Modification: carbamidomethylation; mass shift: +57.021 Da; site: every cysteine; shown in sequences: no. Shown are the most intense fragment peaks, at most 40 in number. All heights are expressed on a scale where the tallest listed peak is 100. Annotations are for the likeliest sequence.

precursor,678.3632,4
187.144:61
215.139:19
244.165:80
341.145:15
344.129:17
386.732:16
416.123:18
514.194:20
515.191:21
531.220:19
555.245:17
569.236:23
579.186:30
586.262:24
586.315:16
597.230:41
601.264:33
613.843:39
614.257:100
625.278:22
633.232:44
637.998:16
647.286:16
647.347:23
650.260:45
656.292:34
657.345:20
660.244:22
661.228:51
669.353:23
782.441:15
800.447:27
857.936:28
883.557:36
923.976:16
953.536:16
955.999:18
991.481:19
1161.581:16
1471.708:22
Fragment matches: y2 244.165; y9 991.481; y11 1161.581; y16(2+) 857.936; y18(2+) 955.999; b2 215.139; b8 800.447; b7-18 669.353; b8-18 782.441; a2 187.144
Ranking:
#1 TLADKASLPVTTTLHGLGAFDELDPK: uncertain

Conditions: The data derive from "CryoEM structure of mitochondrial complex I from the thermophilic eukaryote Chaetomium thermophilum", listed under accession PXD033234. Source species: Thermochaetoides thermophila. Experimental condition: material: purified mitochondrial complex I. Proteins were digested with trypsin. Instrument: Orbitrap Fusion Lumos; fragmentation: HCD.